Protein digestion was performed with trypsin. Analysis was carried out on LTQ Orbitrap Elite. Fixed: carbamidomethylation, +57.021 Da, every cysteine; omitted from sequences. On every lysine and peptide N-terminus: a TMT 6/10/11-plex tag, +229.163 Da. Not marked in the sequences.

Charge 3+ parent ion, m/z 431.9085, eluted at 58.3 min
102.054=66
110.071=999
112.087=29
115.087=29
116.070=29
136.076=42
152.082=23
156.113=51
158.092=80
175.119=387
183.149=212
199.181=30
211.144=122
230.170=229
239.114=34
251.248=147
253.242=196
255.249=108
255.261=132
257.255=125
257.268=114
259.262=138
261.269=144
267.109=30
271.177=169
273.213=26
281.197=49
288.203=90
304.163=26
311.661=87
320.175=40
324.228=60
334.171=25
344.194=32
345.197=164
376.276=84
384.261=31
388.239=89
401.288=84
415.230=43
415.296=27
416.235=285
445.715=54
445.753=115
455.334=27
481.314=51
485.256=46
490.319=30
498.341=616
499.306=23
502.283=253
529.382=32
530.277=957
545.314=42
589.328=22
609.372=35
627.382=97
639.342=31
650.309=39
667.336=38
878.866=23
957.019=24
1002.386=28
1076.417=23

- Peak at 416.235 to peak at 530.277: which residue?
  Gap: 114.042 | Match: asparagine (N) | Residue mass: 114.043

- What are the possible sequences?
  1. DANHEPILR - 99%

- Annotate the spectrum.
  102.05 (Imm-E), 110.07 (Imm-H), 112.09 (Imm-R-17), 158.09 (y1-17), 175.12 (y1), 183.15 (int. PI-28), 211.14 (int. PI), 230.17 (tag ion), 239.11 (int. HE-28), 267.11 (int. HE), 271.18 (y2-17), 288.20 (y2), 324.23 (int. PIL), 334.17 (b4(2+)), 345.20 (b1), 384.26 (y3-17), 388.24 (a2), 401.29 (y3), 416.24 (b2), 481.31 (y4-17), 498.34 (y4), 502.28 (a3), 530.28 (b3), 609.37 (y5-18), 627.38 (y5), 639.34 (a4), 650.31 (b4-17), 667.34 (b4)

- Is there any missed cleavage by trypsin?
  The peptide contains none.

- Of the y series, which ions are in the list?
  y1, y2, y3, y4 and y5.